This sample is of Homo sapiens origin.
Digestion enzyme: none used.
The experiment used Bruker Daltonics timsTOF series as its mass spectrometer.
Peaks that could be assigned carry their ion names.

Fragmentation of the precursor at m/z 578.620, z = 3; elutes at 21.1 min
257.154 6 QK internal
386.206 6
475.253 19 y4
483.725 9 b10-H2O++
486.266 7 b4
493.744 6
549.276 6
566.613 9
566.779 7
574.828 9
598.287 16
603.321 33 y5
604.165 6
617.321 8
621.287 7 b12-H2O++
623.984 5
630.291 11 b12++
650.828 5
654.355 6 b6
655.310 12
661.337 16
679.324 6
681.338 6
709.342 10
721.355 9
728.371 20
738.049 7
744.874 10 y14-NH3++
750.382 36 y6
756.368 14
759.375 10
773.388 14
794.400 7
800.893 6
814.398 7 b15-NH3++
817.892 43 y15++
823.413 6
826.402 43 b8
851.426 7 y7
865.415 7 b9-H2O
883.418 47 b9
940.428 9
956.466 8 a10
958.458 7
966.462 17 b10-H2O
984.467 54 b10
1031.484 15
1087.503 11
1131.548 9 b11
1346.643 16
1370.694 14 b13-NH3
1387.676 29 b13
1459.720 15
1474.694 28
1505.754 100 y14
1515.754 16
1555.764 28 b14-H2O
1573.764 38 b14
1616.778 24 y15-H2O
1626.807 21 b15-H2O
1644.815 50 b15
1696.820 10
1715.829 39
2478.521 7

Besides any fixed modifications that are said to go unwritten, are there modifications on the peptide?
No.

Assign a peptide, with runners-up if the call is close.
1) VETRPAGDGTFQKWAA [high]